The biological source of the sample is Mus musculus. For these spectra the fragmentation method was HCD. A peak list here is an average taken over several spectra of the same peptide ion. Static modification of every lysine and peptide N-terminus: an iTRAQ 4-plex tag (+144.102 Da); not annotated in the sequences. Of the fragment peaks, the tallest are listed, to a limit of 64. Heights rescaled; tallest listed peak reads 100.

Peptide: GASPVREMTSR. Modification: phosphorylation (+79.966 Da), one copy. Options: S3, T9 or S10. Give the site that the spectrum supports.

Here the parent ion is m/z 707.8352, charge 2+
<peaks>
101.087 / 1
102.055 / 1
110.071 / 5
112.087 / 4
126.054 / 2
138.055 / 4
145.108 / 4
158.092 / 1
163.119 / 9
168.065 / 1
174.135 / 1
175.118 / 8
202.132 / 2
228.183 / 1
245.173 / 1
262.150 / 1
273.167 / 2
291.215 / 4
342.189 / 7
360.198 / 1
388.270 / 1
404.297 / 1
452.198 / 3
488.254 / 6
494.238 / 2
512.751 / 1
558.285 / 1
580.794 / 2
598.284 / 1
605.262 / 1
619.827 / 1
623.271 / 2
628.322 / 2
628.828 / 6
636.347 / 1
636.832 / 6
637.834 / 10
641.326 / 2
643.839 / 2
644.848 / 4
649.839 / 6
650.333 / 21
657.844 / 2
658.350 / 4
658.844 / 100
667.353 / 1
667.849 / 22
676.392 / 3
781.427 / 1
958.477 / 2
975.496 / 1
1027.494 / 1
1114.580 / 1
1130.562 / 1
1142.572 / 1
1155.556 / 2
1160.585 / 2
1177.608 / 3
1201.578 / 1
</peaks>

The ion evidence from y8^2 at 488.254, y4 at 494.238 and y5 at 623.271 matches a modified S3 and not a modification on T9. Localization to S3 is in line with y8^2 at 488.254, y4 at 494.238 and y5 at 623.271; localization to S10 is not. Localized to S3: GAS[+79.9663]PVREMTSR.

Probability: 0.99
Assigned peaks:
immonium E	102.055
immonium R-NH3	112.087
cleaved tag	145.108
y1-NH3	158.092
a1	174.135
y1	175.118
b1	202.132
a2	245.173
y2	262.150
b2	273.167
b3-H3PO4	342.189
y8^2	488.254
y4	494.238
y10-H3PO4^2	558.285
y5-H2O	605.262
y5	623.271
precursor-H3PO4^2	658.844
y8-NH3	958.477
y8	975.496
b10-H3PO4	1142.572